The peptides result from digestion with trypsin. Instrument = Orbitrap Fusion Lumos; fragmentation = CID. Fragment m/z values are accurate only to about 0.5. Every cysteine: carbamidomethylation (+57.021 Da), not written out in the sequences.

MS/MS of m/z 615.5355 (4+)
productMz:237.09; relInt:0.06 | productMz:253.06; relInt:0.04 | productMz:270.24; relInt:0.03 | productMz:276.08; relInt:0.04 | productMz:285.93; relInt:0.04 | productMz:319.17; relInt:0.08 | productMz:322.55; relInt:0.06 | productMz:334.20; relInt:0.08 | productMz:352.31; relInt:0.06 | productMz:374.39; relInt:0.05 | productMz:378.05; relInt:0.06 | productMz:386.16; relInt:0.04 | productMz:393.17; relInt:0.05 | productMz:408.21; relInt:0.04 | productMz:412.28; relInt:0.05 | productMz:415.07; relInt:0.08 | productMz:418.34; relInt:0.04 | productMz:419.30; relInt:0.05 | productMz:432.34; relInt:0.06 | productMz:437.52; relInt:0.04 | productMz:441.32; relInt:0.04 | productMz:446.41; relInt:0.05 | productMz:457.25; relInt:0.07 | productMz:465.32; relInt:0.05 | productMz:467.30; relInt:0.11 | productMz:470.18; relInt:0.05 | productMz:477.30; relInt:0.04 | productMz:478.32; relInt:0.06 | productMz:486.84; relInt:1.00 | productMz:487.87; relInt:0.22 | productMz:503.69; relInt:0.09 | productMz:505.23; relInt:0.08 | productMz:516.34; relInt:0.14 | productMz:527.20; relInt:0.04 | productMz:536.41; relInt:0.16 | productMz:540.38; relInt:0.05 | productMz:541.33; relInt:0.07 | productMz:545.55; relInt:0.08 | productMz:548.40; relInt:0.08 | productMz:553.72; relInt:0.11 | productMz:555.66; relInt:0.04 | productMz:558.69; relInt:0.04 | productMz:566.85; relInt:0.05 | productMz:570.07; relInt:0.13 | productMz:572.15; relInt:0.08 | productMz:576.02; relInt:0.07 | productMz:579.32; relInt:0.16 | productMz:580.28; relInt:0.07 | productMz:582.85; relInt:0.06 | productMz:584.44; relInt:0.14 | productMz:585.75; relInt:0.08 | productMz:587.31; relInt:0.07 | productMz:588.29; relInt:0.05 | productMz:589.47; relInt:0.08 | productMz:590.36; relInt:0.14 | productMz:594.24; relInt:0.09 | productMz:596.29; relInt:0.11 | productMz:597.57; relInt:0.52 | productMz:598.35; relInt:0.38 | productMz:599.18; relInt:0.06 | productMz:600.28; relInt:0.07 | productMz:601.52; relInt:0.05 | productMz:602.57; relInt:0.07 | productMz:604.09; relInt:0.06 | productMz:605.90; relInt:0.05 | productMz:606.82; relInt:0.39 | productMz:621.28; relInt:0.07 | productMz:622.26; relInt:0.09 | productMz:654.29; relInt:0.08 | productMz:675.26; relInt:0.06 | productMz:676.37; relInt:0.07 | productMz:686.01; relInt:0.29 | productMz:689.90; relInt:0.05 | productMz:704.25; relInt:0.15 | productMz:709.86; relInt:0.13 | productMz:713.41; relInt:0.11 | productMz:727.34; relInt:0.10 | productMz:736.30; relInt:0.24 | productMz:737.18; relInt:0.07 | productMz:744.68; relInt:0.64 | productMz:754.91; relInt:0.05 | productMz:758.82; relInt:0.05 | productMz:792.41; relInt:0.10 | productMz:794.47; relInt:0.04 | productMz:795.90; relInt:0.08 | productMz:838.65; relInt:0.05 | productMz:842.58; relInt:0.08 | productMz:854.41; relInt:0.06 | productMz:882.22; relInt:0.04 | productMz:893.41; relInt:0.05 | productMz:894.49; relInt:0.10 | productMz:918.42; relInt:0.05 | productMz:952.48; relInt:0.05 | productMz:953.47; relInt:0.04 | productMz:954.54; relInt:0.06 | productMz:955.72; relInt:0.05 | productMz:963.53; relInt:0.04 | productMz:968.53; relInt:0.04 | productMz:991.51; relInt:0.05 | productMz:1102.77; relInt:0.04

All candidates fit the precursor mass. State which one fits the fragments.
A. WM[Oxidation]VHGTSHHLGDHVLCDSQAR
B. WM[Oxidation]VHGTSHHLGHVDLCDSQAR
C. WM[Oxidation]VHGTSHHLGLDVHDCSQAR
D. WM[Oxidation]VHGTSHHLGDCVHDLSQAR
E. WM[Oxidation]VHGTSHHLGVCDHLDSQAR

C, sequence WM[Oxidation]VHGTSHHLGLDVHDCSQAR.

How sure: very strong, 98%
Peak assignments:
* 334.20 = b2
* 486.84 = y8++
* 570.07 = b4
* 686.01 = y12++
* 736.30 = y6
* 737.18 = y6 M+1
* 744.68 = b13++
* 952.48 = b8